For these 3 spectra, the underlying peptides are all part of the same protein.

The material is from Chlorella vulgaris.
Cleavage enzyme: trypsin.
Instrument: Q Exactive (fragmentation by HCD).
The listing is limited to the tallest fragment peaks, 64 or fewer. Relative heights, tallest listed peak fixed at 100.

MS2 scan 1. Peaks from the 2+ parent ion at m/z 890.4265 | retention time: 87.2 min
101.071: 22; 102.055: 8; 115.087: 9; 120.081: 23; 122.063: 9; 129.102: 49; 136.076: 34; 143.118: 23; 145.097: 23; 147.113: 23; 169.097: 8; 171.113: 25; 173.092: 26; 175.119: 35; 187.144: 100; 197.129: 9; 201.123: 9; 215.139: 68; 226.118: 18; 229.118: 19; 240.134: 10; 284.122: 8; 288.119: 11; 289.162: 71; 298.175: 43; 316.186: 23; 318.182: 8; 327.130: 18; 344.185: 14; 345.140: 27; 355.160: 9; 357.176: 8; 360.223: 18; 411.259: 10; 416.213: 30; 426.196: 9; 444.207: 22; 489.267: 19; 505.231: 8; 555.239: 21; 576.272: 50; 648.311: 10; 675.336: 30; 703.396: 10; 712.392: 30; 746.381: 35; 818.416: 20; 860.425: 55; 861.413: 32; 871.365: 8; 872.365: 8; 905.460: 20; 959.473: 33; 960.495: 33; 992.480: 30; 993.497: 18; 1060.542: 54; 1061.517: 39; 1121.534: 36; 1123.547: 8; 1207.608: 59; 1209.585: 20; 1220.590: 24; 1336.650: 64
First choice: TADGVEFTVNAVATDNR
How sure: very strong, 99%
Fragment matches:
175.119: y1
289.162: y2
505.231: y4
576.272: y5
675.336: y6
746.381: y7
860.425: y8
1060.542: y10
1207.608: y11
1336.650: y12
173.092: b2
288.119: b3
345.140: b4
444.207: b5
327.130: b4-H2O
426.196: b5-H2O
555.239: b6-H2O
145.097: a2
416.213: a5
143.118: int(AV-CO)
171.113: int(AV)
201.123: int(TV)
229.118: int(VE)
102.055: immonium E
120.081: immonium F
Likely also present: TITLEVESSDTIENVK (2+, m/z 889.46): y1 147.113, b2 215.139, b3 316.186, y3 360.223, y4 489.267, y6 703.396, y8 905.460, b9 960.495, y10 1121.534

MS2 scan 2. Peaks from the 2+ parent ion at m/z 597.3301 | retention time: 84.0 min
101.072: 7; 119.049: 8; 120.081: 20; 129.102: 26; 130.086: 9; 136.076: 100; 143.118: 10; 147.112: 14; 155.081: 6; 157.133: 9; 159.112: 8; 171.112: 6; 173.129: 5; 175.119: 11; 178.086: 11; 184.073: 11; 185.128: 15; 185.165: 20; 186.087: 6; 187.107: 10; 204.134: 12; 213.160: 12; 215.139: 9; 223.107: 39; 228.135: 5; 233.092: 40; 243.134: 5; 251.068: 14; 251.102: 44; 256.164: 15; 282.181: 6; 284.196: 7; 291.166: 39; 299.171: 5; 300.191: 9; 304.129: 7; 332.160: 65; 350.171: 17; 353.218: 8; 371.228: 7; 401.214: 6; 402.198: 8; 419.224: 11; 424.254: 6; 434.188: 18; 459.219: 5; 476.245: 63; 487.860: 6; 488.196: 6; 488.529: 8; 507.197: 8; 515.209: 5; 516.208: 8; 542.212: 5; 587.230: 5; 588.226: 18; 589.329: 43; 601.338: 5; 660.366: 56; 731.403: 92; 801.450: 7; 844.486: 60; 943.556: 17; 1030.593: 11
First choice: YSVLAALGQSGK
How sure: very strong, 99%
Fragment matches:
147.112: y1
204.134: y2
291.166: y3
419.224: y4
476.245: y5
589.329: y6
660.366: y7
731.403: y8
844.486: y9
943.556: y10
1030.593: y11
251.102: b2
350.171: b3
129.102: y1-H2O
130.086: y1-NH3
187.107: y2-NH3
401.214: y4-H2O
402.198: y4-NH3
459.219: y5-NH3
233.092: b2-H2O
332.160: b3-H2O
223.107: a2
143.118: int(LG-CO)
157.133: int(LA-CO)
171.112: int(LG)
185.128: int(LA)
185.165: int(VL-CO)
186.087: int(GQ)
213.160: int(VL)
256.164: int(LAA)
282.181: int(SVL-H2O)
284.196: int(VLA)
299.171: int(LGQ)
300.191: int(SVL)
371.228: int(SVLA)
101.072: immonium Q
136.076: immonium Y

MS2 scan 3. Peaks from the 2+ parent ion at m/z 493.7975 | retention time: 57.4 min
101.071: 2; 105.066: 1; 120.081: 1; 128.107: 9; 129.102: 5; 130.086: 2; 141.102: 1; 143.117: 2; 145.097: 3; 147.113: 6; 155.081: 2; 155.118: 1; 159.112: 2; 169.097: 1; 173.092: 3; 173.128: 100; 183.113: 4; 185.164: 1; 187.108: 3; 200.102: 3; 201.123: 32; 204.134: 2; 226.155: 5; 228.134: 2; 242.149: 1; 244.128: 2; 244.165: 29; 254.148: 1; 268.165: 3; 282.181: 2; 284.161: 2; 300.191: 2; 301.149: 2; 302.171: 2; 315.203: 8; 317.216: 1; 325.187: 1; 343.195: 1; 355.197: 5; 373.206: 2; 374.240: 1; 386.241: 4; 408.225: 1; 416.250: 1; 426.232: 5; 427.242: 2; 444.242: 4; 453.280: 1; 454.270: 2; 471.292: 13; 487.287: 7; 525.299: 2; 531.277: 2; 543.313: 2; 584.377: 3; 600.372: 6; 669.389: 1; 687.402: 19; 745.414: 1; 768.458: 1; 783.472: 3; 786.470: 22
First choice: SIVSLTAAPK
How sure: very strong, 99%
Fragment matches:
147.113: y1
244.165: y2
315.203: y3
386.241: y4
487.287: y5
600.372: y6
687.402: y7
786.470: y8
201.123: b2
300.191: b3
129.102: y1-H2O
130.086: y1-NH3
226.155: y2-H2O
669.389: y7-H2O
768.458: y8-H2O
183.113: b2-H2O
282.181: b3-H2O
173.128: a2
141.102: int(AP-CO)
145.097: int(TA-CO)
155.081: int(TA-H2O)
159.112: int(VS-CO)
169.097: int(AP)
173.092: int(TA)
187.108: int(VS)
244.128: int(TAA)
284.161: int(SLT-H2O)
302.171: int(SLT)
373.206: int(SLTA)
Likely also present: VTAQLPGLGK (2+, m/z 492.30): y2 204.134, y3 317.216, y4 374.240, y5 471.292, y6 584.377, y8 783.472

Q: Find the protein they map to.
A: Uncharacterized protein (D9Q98_002867, A0A9D4TUC4).

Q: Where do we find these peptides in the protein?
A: TADGVEFTVNAVATDNR (37-53), YSVLAALGQSGK (67-78), SIVSLTAAPK (121-130).

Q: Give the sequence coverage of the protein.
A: A total of 39 of 275 residues (14%).